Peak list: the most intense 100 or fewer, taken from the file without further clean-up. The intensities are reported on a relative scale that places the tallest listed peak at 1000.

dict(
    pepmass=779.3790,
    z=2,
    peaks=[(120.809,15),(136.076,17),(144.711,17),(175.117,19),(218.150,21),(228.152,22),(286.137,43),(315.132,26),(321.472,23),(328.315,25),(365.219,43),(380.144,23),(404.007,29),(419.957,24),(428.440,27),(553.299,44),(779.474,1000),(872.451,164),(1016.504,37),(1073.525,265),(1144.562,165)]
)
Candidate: VGEQAGGSPDALDSVR (very likely, 90%)
Modifications: none
Share of listed intensity explained: 35%
Bond coverage: 6 of 15
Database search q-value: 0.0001
Source protein: Ubiquitin thioesterase (LOC113497178, A0A7E5VVT6)
Protein positions: 144-159
Neutral mass: 1556.743 Da
Residues the ladder does not order: V1-E3, G7-S8, P9-V15
Annotation:
* 175.117 = y(1)
* 286.137 = b(3)
* 315.132 = internal-GEQ
* 872.451 = y(8)
* 1016.504 = y(10)
* 1073.525 = y(11)
* 1144.562 = y(12)

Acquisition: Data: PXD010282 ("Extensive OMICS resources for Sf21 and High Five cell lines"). The study's record names Spodoptera frugiperda and Trichoplusia ni. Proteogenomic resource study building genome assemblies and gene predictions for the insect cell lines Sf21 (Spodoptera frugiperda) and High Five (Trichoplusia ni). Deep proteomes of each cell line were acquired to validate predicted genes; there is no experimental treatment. Sample conditions: strain: High Five; material: cells; extract: tryptic peptides, high pH reversed-phase prefractionated; method: MaxQuant Andromeda peak list, HCD FTMS. Digestion of the proteins employed trypsin. Where isotope peaks gave a fragment's charge, it was converted to its singly charged m/z.